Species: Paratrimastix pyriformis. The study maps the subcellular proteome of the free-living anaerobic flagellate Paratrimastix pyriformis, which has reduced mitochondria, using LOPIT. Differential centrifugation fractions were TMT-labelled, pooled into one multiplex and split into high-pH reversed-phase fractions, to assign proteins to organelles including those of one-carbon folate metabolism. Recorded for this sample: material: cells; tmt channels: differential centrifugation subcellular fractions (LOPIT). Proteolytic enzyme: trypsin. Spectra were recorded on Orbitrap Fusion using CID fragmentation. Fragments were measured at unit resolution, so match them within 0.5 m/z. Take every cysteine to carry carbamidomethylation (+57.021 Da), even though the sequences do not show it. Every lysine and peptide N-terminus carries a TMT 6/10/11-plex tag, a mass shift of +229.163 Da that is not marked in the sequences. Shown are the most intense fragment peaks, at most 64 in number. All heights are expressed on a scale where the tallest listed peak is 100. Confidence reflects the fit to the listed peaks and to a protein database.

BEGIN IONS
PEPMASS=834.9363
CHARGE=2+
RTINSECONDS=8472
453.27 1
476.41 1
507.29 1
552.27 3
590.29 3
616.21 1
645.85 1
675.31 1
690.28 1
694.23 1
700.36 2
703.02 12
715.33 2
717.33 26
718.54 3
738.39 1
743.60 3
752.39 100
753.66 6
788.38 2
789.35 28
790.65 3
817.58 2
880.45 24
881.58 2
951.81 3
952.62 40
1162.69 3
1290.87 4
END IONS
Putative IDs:
#1 ACQTVYPLQNVF	highly likely, 90%
Error: +2.2 ppm
Matched intensity: 46%
From protein: Small ribosomal subunit protein eS1 (PAPYR_7899, A0ABQ9YMN6)
Organism: Paratrimastix pyriformis
Measured neutral mass: 1667.858 Da
Termini: one end was not made by the enzyme
Identified fragments: y4 (507.29), y6 (717.33), y7 (880.45), b5 (789.35), b6 (952.62), b8 (1162.69), b9 (1290.87), y7 M+1 (881.58)